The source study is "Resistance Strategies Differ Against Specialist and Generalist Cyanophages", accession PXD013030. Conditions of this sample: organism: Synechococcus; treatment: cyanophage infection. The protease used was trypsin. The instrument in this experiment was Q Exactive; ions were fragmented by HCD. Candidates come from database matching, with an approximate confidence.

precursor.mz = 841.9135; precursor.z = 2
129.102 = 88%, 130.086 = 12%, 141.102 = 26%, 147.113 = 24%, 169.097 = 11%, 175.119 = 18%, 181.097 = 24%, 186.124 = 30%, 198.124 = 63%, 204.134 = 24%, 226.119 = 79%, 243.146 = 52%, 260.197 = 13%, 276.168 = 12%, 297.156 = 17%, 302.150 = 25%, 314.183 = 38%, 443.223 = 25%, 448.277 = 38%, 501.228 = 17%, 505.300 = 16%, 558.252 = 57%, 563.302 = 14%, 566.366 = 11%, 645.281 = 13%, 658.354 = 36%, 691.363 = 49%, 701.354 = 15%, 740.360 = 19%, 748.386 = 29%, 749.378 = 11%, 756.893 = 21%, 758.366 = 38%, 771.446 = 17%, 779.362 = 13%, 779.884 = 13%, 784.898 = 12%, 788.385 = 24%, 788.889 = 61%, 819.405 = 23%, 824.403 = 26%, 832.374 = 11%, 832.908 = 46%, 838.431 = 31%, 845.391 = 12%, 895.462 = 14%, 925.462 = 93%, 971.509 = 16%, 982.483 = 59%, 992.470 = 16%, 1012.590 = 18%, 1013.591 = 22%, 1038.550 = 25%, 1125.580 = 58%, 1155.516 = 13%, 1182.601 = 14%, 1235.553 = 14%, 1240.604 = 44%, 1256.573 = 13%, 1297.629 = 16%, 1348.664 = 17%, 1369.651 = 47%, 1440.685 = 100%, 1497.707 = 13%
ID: (cam)-GKAEDSISFGADSTLK
Posterior probability: 0.85
PTMs: carbamidomethylation on the N-terminus
Elemental formula: C71H115N19O28
Monoisotopic mass: 1681.8159 Da
Mass error: -2.0 ppm
Matched intensity: 57%
Cleavages seen: 13 of 15
Observed mass: 1681.812 Da
Order not fixed by the main ion series: G10-A11, S13-T14
Interpreted peaks: y1 (147.11), y2 (260.20), y4 (448.28), y5 (563.30), y7 (691.36), y8 (838.43), y9 (925.46), y10 (1038.55), y11 (1125.58), y12 (1240.60), y13 (1369.65), y14 (1440.69), y15^2+ (784.90), b2 (243.15), b3 (314.18), b4 (443.22), b5 (558.25), b6 (645.28), b7 (758.37), b9 (992.47), b12 (1235.55), y1-18 (129.10), y1-17 (130.09), b2-17 (226.12), b3-17 (297.16), b7-18 (740.36), parent-18^2+ (832.91)